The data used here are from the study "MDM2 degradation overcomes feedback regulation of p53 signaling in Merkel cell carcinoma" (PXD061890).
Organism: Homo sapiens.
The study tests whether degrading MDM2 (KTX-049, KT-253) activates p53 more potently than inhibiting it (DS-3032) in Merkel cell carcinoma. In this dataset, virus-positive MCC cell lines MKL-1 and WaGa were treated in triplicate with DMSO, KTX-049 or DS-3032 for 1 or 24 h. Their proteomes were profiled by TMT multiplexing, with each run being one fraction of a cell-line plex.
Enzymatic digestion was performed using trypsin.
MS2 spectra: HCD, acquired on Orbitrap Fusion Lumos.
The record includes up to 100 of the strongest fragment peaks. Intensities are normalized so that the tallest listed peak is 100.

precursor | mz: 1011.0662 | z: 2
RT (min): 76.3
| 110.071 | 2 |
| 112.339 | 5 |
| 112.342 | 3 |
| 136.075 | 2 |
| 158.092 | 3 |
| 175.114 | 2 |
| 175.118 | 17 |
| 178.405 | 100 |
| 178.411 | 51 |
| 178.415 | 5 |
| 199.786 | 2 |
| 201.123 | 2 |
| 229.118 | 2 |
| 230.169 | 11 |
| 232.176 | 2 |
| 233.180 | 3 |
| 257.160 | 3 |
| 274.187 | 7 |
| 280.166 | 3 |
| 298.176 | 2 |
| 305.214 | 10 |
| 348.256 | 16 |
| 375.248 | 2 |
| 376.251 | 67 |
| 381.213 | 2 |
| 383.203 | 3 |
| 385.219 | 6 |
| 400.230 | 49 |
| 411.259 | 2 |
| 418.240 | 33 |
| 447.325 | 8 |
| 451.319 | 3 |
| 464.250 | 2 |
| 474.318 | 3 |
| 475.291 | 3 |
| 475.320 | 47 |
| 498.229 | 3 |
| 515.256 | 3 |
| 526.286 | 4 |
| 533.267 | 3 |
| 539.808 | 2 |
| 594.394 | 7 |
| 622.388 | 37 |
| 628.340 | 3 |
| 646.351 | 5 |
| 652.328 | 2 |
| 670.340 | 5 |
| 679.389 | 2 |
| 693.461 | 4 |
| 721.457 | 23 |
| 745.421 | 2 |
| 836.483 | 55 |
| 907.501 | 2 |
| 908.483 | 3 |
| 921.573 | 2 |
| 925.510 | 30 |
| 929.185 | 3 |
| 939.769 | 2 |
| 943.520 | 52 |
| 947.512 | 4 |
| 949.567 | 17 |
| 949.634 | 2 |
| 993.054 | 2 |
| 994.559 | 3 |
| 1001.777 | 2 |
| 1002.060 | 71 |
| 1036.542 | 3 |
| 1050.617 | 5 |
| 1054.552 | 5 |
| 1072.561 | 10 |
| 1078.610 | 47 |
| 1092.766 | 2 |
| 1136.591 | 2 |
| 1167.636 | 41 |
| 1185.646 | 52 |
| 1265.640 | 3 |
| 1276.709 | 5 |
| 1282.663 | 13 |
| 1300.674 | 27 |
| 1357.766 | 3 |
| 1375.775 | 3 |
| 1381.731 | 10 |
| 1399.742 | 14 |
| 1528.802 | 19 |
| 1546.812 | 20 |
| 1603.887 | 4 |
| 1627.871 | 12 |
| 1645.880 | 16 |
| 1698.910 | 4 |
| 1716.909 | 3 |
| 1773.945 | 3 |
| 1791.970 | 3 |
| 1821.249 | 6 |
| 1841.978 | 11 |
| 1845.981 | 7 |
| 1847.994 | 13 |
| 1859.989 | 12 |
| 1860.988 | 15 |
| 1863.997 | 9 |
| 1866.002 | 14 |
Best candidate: unidentified
Measured neutral mass: 2020.118 Da